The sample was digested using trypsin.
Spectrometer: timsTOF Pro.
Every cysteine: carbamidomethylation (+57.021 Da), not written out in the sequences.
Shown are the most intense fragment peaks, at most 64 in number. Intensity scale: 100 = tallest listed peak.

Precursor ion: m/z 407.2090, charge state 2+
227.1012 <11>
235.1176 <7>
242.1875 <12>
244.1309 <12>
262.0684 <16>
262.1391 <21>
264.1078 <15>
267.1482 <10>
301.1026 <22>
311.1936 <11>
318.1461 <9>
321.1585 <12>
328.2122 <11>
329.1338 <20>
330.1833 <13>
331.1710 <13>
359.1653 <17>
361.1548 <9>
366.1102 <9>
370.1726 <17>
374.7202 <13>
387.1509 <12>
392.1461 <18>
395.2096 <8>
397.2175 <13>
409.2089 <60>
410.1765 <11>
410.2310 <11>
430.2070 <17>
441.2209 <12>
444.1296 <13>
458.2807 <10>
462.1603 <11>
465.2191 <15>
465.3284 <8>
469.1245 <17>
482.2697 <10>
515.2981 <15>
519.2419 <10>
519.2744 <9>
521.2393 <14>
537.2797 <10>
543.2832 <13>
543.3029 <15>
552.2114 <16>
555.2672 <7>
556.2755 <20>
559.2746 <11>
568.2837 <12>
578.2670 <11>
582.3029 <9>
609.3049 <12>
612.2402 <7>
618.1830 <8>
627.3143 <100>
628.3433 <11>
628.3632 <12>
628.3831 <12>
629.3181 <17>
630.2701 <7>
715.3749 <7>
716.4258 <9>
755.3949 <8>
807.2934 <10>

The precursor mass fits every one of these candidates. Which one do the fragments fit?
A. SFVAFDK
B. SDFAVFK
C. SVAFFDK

C, SVAFFDK.

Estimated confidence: 0.98
Peaks accounted for:
262.1391,y2
409.2089,y3
556.2755,y4
627.3143,y5
244.1309,y2-H2O
609.3049,y5-H2O